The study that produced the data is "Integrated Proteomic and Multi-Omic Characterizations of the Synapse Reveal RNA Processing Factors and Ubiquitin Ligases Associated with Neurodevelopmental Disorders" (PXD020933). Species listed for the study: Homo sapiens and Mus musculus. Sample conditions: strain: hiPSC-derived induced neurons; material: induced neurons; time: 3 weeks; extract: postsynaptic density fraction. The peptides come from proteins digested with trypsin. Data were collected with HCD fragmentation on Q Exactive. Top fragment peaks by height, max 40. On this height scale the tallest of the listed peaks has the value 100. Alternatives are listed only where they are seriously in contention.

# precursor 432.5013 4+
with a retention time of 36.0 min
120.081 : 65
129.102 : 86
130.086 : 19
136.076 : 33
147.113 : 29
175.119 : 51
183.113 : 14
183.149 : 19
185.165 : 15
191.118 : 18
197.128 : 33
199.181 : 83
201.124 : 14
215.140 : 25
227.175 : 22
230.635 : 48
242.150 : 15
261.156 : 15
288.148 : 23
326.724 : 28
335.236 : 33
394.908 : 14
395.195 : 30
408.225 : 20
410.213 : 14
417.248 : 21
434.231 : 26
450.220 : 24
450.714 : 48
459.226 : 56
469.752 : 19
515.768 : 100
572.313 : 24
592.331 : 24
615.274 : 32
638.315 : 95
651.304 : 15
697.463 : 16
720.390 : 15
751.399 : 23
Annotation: y1 at 175.119, y3 at 417.248, y6++ at 395.195, y7++ at 459.226, y8++ at 515.768, y9++ at 572.313, b7 at 697.463, b13++ at 720.390, y7-H2O++ at 450.220, y7-NH3++ at 450.714, b3-H2O++ at 120.081
Assignment: KGATLLLIQDQEELR
Confidence: 90%
Alternative assignments: -
Formula: C75H131N21O25; Calculated monoisotopic mass: 1725.9625 Da; Cleavages seen: 7 of 14; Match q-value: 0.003; Neutral mass: 1725.976 Da